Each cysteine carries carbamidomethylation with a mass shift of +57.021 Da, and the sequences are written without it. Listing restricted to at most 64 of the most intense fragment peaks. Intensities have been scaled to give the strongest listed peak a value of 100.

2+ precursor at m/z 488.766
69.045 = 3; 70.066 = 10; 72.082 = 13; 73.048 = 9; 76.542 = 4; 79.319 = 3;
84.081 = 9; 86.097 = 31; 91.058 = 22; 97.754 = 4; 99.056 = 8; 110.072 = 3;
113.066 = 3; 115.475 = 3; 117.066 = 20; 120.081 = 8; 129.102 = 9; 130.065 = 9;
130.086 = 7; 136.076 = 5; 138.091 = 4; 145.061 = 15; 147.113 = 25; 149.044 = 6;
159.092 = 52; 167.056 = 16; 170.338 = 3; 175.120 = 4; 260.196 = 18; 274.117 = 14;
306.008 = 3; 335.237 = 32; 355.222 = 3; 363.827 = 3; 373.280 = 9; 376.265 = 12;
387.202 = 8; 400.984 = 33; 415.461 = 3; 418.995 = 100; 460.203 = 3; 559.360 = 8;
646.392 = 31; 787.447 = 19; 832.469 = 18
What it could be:
- GSWSWIIK (near certain, 99%)
Modified residues: none | Elemental formula: C48H69N11O11 | Share of listed intensity explained: 42% | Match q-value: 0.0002 | Measured neutral mass: 975.517 Da
Peak annotations:
159.092 W immonium
86.097 L/I immonium
646.392 y5
147.113 y1
117.066 a2
832.469 y6
260.196 y2
145.061 b2
84.081 K-NH3 immonium
129.102 y1-H2O
373.280 y3
387.202 SWI internal
559.360 y4
130.086 y1-NH3

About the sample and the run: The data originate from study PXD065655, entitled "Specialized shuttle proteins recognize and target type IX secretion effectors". The biological source of the sample is Flavobacterium johnsoniae. Digestion of the proteins employed trypsin. Spectrometer: Q Exactive Plus. These are deconvoluted peaks, so an ion of higher charge, the precursor included, can appear at its 1+ m/z.